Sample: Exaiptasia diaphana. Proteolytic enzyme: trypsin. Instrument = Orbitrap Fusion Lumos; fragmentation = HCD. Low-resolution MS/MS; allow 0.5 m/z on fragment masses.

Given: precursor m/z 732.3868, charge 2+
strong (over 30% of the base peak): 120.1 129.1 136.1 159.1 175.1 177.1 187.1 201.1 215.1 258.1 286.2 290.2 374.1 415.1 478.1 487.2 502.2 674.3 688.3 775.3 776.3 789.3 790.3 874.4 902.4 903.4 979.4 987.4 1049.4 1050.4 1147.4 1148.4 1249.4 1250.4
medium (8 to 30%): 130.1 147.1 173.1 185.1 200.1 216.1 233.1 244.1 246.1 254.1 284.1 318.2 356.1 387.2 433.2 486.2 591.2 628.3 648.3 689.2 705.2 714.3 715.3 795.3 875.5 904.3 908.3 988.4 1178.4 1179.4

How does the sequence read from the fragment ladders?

The 2+ precursor ion, m/z 732.3868, has neutral mass 1462.759 Da.

y ions, from the C-terminus, starting at water plus a proton (19.018):
y1 175.1: +156.1 = R
y2 246.1: +71.0 = A
y3 374.1: +128.0 = K/Q
y4 502.2: +128.1 = K/Q
y5 688.3: +186.1 = W
y6 789.3: +101.0 = T
y7 902.4: +113.1 = L/I
y8 1049.4: +147.0 = F
y9 1178.4: +129.0 = E
y10 1249.4: +71.0 = A
From the last y ion up to MH+: 214.4 = maybe D + V, or L/I + T; order not shown

b series | from N-terminus | start H+ (1.007):
b2 215.1: +214.1 = maybe D + V, or L/I + T; order not shown
b3 286.2: +71.1 = A
b4 415.1: +128.9 = E

So far the sequence reads (214.1 Da)AEFLTW(K/Q)(K/Q)AR, with masses in place of the unread parts. Read L as L or I.

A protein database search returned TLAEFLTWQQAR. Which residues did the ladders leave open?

Gap 214.1 -> TL (214.132)
Calculated mass 1462.757 Da; observed 1462.759 Da.

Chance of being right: 99%
Interpreted peaks: 120.1 -> F immonium; 159.1 -> W immonium; 175.1 -> y(1); 187.1 -> a(2); 215.1 -> b(2); 246.1 -> y(2); 258.1 -> a(3); 286.2 -> b(3); 356.1 -> y(3)-H2O; 374.1 -> y(3); 387.2 -> a(4); 415.1 -> b(4); 502.2 -> y(4); 688.3 -> y(5); 689.2 -> y(5)+i; 789.3 -> y(6); 790.3 -> y(6)+i; 902.4 -> y(7); 1049.4 -> y(8); 1050.4 -> y(8)+i; 1178.4 -> y(9); 1249.4 -> y(10); 1250.4 -> y(10)+i